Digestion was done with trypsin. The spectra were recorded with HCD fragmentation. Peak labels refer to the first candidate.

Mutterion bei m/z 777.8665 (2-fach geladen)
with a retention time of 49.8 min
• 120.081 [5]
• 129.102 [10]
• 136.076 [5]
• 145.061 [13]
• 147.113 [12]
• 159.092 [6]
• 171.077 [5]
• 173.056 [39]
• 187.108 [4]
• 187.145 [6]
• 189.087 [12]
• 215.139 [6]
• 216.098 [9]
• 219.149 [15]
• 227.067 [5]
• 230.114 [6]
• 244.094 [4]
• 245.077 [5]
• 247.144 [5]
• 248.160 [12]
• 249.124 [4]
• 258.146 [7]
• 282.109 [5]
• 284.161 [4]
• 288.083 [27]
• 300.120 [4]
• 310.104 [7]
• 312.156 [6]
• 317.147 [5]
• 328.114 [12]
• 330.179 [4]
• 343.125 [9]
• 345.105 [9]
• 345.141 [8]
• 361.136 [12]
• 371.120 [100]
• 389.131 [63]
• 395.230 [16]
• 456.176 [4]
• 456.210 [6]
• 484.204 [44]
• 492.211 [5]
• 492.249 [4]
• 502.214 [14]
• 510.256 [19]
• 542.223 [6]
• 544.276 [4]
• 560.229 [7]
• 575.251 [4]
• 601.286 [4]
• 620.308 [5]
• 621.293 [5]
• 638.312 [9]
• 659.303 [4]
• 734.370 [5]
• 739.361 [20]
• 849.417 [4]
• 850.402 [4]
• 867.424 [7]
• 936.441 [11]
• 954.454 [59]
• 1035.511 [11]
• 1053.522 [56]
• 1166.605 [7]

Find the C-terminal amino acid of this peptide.
Residue: lysine (K).

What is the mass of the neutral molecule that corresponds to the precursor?
From (m/z − 1.00728) × 2 we get 1553.718 Da.

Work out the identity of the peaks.
- 120.081: F immonium
- 129.102: y1-H2O
- 145.061: a1
- 147.113: y1
- 173.056: b1
- 187.108: internal VS
- 187.145: internal TI-CO
- 215.139: internal TI
- 216.098: internal SQ
- 230.114: internal QT
- 244.094: internal QD
- 248.160: y2
- 249.124: internal FT
- 288.083: b2
- 317.147: internal SQT
- 345.141: internal TQD
- 361.136: a3
- 371.120: b3-H2O
- 389.131: b3
- 395.230: y3
- 484.204: b4-H2O
- 492.211: internal TQDF
- 492.249: y4-H2O
- 502.214: b4
- 510.256: y4
- 601.286: b5
- 620.308: y5-H2O
- 621.293: y5-NH3
- 638.312: y5
- 739.361: y6
- 849.417: y7-H2O
- 850.402: y7-NH3
- 867.424: y7
- 936.441: y8-H2O
- 954.454: y8
- 1035.511: y9-H2O
- 1053.522: y9
- 1166.605: y10

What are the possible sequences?
[+43.0058]-EDTIVSQTQDFTK
Reliability: 99%
Other contenders: none